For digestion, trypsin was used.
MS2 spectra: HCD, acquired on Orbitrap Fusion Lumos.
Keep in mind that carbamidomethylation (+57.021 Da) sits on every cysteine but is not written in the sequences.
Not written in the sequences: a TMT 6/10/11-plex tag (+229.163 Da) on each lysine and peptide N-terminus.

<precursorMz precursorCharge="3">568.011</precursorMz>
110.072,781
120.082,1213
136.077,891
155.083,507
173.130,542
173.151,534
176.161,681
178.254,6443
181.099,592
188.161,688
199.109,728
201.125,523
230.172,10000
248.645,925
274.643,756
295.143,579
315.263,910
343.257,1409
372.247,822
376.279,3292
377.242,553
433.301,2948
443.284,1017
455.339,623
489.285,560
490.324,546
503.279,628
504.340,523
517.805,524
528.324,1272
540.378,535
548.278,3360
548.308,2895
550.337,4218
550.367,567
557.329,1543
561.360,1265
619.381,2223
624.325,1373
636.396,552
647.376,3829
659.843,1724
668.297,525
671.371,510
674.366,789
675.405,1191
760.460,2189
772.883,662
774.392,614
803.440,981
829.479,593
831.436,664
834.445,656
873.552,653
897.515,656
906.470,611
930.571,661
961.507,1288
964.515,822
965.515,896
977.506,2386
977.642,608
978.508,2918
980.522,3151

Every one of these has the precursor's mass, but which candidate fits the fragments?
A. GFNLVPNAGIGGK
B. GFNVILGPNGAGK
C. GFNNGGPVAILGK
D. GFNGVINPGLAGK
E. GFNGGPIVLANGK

Answer: B (GFNVILGPNGAGK). Totals of matched b and y ions: 5 for A, 12 for B, 3 for C, 4 for D and 3 for E.

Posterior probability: 0.99
Assigned peaks:
230.172	whole tag
647.376	b(4)
376.279	y(1)
433.301	y(2)
548.308	b(3)
619.381	a(4)
760.460	b(5)
528.324	y(9) 2+
561.360	y(4)
120.082	immonium F
675.405	y(5)
930.571	b(7)
873.552	b(6)
829.479	y(7)
504.340	y(3)